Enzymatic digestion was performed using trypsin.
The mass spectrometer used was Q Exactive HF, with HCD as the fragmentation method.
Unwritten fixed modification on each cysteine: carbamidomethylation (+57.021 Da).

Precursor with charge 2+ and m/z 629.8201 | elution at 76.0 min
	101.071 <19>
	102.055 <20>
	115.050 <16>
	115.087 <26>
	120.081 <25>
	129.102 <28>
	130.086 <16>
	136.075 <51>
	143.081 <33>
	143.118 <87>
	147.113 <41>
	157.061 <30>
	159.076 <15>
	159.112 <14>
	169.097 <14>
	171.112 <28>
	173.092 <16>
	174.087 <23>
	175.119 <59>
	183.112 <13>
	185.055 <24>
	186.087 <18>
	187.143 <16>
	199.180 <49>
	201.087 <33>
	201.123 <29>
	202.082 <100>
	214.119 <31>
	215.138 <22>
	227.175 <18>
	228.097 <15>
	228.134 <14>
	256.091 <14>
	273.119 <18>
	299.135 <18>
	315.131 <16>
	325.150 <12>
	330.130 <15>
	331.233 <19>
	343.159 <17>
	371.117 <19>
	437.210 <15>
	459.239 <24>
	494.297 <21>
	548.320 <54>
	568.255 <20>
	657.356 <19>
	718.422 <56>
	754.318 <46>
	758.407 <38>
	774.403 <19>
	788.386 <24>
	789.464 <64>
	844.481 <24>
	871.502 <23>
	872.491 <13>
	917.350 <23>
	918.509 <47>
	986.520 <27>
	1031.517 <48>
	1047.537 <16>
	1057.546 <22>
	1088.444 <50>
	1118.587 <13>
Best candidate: SNADLTYYAIK
Estimated confidence: confident, 99%
Modifications: none
Molecular formula: C57H87N13O19
Calculated monoisotopic mass: 1257.6241 Da
Precursor error: +1.2 ppm
Intensity explained: 27%
Bonds covered: 7 of 10
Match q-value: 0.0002
Order not fixed by the main ion series: S1-N2, D4-L5, A9-I10
Labelled peaks: 202.082 is b2+; 136.075 is immonium Y; 147.113 is y1+; 758.407 is y6+; 129.102 is y1-H2O+; 986.520 is y8+; 185.055 is b2-NH3+; 174.087 is a2+; 1057.546 is y9+; 494.297 is y4+; 657.356 is y5+; 331.233 is y3+; 371.117 is b4-NH3+; 273.119 is b3+; 130.086 is y1-NH3+; 256.091 is b3-NH3+